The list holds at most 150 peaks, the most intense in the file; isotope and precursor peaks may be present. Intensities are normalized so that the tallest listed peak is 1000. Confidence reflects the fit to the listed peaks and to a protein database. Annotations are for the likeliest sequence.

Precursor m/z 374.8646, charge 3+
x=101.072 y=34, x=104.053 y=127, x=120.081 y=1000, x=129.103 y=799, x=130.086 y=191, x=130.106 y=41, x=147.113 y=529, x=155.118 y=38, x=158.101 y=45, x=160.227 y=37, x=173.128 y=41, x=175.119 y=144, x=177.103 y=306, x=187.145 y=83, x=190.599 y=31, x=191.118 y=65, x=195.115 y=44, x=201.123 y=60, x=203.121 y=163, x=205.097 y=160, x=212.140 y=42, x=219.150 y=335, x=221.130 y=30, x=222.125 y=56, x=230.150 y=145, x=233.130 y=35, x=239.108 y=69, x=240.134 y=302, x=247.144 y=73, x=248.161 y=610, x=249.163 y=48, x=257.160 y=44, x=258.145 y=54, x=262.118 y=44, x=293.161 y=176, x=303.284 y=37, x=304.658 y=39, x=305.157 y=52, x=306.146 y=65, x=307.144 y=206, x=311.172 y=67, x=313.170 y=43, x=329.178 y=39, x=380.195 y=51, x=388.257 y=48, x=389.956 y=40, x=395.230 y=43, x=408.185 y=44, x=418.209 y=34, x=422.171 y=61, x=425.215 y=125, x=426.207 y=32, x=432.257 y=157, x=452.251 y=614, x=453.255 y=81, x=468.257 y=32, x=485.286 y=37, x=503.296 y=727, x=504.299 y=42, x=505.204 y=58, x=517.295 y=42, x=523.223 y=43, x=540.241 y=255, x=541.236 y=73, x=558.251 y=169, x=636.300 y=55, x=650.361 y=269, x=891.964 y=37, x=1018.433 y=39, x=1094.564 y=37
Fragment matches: 147.11: y1; 248.16: y2; 395.23: y3; 452.25: y4; 258.15: b2; 558.25: b5; 129.10: y1-H2O; 130.09: y1-NH3; 240.13: b2-H2O; 311.17: b3-H2O; 425.22: b4-H2O; 540.24: b5-H2O; 230.15: a2; 177.10: internal GF-CO; 205.10: internal GF; 306.15: internal GFT; 120.08: immonium F; 130.11: y1-H2O iso1; 249.16: y2 iso1; 453.26: y4 iso1
Proposed peptide: EKANDIGFTK, high, 99%
Modifications: none
Taxon: Neurospora crassa
Measured neutral mass: 1121.572 Da
Order not shown by the fragments: E1-K2, A3-D5

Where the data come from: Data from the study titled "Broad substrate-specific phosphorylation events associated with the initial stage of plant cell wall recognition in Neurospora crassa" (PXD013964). Sampled organism(s): Neurospora crassa. Experimental condition: strain: FGSC 2489; genotype: wild type; medium: Vogel's salts, pre-grown on 2% sucrose; treatment: cellobiose; dose: 0.5%; time: 2 minute. Proteins were proteolysed with trypsin. Note that the instrument was Q Exactive.